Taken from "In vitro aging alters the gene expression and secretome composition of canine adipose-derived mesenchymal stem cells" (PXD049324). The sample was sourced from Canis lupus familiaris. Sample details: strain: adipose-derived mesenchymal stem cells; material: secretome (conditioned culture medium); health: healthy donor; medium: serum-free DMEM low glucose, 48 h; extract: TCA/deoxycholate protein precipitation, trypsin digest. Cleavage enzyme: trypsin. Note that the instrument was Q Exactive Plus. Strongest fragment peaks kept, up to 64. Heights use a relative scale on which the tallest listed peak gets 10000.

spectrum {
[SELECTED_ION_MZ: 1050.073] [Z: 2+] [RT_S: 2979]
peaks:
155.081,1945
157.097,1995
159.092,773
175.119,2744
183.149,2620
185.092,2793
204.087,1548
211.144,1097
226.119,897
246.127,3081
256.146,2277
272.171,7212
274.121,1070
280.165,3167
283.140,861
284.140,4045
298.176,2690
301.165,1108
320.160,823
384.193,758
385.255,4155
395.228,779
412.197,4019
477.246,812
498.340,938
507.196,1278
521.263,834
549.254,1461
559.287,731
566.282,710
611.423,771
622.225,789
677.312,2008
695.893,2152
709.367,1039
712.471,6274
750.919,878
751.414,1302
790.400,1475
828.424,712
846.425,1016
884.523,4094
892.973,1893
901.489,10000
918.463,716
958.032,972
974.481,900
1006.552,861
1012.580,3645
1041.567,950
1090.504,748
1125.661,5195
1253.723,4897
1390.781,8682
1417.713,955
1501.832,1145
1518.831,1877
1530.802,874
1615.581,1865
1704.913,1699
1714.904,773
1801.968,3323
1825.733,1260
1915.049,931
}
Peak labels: 175.119 y1+ | 272.171 y2+ | 385.255 y3+ | 498.340 y4+ | 611.423 y5+ | 712.471 y6+ | 884.523 y8+ | 1012.580 y9+ | 1125.661 y10+ | 1253.723 y11+ | 1390.781 y12+ | 695.893 y12++ | 1518.831 y13+ | 1704.913 y14+ | 1801.968 y15+ | 901.489 y15++ | 1915.049 y16+ | 958.032 y16++ | 1006.552 y17++ | 185.092 b2+ | 298.176 b3+ | 395.228 b4+ | 709.367 b6+ | 846.425 b7+ | 974.481 b8+ | 1714.904 b15+ | 750.919 y13-H2O++ | 751.414 y13-NH3++ | 892.973 y15-NH3++ | 280.165 b3-H2O+ | 157.097 a2+ | 1041.567 precursor-NH3++ | 183.149 internal PL-CO | 211.144 internal PL | 256.146 internal PW-CO | 284.140 internal PW | 412.197 internal PWQ | 549.254 internal PWQH | 677.312 internal PWQHQ | 790.400 internal PWQHQL | 159.092 immonium W
Proposed sequence: SPLPWQHQLQGDTLIIPR
Confidence in the match: 0.99
Mods: none
Theoretical neutral mass: 2098.1324 Da
Intensity explained: 81%
Neutral mass: 2098.131 Da
Order not fixed by the main ion series: G11-D12